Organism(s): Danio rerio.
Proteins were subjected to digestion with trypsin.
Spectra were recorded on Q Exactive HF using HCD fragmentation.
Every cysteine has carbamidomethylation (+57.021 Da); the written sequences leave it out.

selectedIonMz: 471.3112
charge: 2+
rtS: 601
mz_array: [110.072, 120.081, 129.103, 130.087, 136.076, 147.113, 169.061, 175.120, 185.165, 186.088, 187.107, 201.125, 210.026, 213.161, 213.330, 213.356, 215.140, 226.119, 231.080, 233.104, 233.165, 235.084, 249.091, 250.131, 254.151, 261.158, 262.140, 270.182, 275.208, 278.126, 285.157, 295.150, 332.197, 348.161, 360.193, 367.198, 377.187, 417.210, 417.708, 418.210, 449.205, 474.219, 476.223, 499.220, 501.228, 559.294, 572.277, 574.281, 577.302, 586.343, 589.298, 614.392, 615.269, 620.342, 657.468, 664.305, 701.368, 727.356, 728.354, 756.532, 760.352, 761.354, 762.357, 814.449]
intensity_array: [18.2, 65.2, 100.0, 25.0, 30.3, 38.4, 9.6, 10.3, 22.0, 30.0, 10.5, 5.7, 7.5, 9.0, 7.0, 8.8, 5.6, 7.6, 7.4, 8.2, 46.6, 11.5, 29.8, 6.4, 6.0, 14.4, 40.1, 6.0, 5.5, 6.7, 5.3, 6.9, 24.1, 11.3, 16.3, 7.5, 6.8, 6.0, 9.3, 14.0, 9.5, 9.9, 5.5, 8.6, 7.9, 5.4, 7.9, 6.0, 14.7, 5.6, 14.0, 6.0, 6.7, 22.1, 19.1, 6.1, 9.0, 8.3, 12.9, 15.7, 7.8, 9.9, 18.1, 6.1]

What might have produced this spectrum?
{"GQVAVVIKK": "highly likely"}

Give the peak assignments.
129.103 is y1-H2O, 130.087 is y1-NH3, 147.113 is y1, 169.061 is b2-NH3, 186.088 is b2, 275.208 is y2, 285.157 is b3, 657.468 is y6, 756.532 is y7

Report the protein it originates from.
Sodium-dependent phosphate transport protein 2B (slc34a2b, Q9DDS6), residues 374 to 382 (shared; other genes: 1).

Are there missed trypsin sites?
1: after K8.

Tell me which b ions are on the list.
b2 and b3.